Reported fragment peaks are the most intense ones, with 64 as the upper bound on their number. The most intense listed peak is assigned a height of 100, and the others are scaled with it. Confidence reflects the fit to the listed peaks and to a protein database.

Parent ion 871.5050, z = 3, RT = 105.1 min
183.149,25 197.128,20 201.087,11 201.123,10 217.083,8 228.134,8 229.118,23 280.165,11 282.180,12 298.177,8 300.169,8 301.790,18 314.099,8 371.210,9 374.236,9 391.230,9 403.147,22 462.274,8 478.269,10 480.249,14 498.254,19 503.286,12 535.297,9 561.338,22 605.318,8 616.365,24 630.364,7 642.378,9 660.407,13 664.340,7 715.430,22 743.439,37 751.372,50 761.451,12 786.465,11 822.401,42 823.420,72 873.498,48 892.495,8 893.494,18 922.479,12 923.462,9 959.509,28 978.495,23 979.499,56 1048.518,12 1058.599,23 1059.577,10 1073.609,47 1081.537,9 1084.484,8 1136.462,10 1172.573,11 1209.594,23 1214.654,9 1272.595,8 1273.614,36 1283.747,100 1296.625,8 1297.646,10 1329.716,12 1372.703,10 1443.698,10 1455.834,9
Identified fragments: 374.236 [y3 +VQK]; 503.286 [y4 +E]; 616.365 [y5 +I]; 715.430 [y6 +V]; 786.465 [y7 +A]; 873.498 [y8 +S]; 1073.609 [y10 +SL]; 1283.747 [y12 +PI]; 642.378 [y12²⁺]; 1455.834 [y14 +TA]; 229.118 [b2 +LD]; 498.254 [b5 +TPA]; 959.509 [b10]; 1058.599 [b11 +V]; 1329.716 [b14 +VTA]; 300.169 [y5-NH3²⁺]; 480.249 [b5-H2O]; 201.123 [a2]; 280.165 [int PIS-H2O]; 282.180 [int API]; 298.177 [int PIS]; 391.230 [int PPPV]; 561.338 [int PPPVAV]
Peptide call: LDTPAPPPVAVVTAPISLSAVIEVQK
Confidence: high
Mods: none
Chemical formula: C120H202N28O36
Calculated mass: 2611.4837 Da
Explained intensity: 41%
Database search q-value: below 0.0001
Protein: Uncharacterized protein (SMACR_00137, A0A8S8ZMI0)
Organism: Sordaria macrospora
Observed mass: 2611.493 Da

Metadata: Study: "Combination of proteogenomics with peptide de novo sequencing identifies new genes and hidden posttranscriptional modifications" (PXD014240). Organism of origin: Sordaria macrospora. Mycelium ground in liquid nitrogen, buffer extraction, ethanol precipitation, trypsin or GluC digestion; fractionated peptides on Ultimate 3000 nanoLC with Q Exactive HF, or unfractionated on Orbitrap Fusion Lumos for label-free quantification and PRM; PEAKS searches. Sample details: strain: R19027 (wild type); genotype: wild type; genome: PRJNA391581; material: mycelium; time: 7 days; medium: BMM liquid medium; method: trypsin digestion, pH 8. Cleavage enzyme: trypsin.